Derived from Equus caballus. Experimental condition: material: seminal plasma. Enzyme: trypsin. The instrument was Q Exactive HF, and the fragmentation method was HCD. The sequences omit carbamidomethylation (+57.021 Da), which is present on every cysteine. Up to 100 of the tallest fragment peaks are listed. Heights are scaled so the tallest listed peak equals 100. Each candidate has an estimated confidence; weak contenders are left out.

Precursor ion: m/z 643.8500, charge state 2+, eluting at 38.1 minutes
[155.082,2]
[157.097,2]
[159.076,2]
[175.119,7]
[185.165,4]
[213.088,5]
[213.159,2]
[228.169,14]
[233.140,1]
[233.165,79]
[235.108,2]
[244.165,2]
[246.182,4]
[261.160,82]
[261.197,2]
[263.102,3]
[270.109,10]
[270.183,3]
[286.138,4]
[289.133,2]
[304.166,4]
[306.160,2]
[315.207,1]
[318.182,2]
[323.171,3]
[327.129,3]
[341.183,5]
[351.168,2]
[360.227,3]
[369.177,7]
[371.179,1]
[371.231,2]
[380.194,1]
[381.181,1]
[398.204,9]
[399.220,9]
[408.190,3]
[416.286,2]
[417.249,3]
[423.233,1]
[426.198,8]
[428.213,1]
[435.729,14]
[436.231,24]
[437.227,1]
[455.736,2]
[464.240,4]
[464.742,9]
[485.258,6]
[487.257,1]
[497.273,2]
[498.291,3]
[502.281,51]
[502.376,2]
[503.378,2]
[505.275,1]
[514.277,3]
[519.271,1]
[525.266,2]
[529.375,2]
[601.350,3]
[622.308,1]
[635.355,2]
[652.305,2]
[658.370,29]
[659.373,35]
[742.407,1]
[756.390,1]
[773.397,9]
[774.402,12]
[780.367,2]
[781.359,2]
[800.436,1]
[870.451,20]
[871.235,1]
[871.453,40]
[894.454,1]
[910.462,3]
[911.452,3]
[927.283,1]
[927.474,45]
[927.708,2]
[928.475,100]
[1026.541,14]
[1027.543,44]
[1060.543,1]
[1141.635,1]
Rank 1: FLVGPDGVPVMR (0.99)
Mods: none | Explained intensity: 50% | Backbone bonds with an ion: 9 of 11 | Order not shown by the fragments: F1-L2, P9-V10
Fragment annotation:
y1+	175.119
y2+	306.160
y4+	502.281
y5+	601.350
y6+	658.370
y7+	773.397
y8+	870.451
y8++	435.729
y9+	927.474
y9++	464.240
y10+	1026.541
b2+	261.160
b3+	360.227
b4+	417.249
y2-NH3+	289.133
y4-NH3+	485.258
a2+	233.165
GP internal	155.082
VG internal	157.097
LV-CO internal	185.165
PD internal	213.088
LV internal	213.159
GPD internal	270.109
LVG internal	270.183
GPDG internal	327.129
VGPD internal	369.177